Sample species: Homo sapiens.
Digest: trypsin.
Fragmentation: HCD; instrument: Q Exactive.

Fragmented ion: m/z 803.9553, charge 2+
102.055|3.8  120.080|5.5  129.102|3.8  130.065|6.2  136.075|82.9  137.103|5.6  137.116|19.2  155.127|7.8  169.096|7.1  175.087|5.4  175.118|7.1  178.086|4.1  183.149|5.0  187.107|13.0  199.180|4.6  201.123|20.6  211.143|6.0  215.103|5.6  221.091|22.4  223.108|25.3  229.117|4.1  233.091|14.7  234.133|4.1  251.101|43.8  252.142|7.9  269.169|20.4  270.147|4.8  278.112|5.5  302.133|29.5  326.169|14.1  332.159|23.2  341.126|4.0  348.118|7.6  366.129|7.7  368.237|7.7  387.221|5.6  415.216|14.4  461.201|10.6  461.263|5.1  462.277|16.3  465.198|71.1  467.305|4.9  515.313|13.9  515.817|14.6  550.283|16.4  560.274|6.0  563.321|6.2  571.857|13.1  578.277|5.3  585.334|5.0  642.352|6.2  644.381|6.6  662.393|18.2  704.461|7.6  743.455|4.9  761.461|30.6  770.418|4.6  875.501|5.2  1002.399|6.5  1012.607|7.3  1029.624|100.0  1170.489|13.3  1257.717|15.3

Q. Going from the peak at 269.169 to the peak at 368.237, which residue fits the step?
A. Spacing 99.068 -> valine (V), residue mass 99.068.

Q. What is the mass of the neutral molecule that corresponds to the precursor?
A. From (m/z − 1.00728) × 2 we get 1605.896 Da.

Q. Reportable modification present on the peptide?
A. Yes, list a heavy SILAC label on K9 and a heavy SILAC label on K14.

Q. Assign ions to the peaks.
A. y1 +K(+8.01) = 155.127, y2 +N = 269.169, y3 +V = 368.237, y4 +V = 467.305, y6 +K(+8.01)T = 704.461, y9 +PLD = 1029.624, y9++ = 515.313, y10++ +I = 571.857, b2 +YS = 251.101, b4 +VD = 465.198, b5 +I = 578.277, y1-H2O = 137.116, y2-NH3 = 252.142, b2-H2O = 233.091, b3-H2O = 332.159, b5-H2O = 560.274, a2 = 223.108, a5 = 550.283, int. SV-H2O = 169.096, int. IP-CO = 183.149, int. SV = 187.107, int. TV = 201.123, int. IP = 211.143, int. VD = 215.103, int. DI = 229.117, int. SVD = 302.133, int. DIP = 326.169, int. SVDI = 415.216, int. PLDK(+8.01) = 462.277, int. PLDK(+8.01)TV = 662.393, Y immonium = 136.075, y9++ 13C = 515.817

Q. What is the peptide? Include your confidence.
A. YSVDIPLDK(+8.01)TVVNK(+8.01) (confidence 0.99)

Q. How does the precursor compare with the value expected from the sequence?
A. With a calculated m/z of 803.9547, the error comes to +0.7 ppm.

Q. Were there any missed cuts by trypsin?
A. No missed sites.

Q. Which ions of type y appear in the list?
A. y1, y2, y3, y4, y6, y9 and y10.

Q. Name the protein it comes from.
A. Large ribosomal subunit protein eL27 (RPL27, P61353), residues 85 to 98.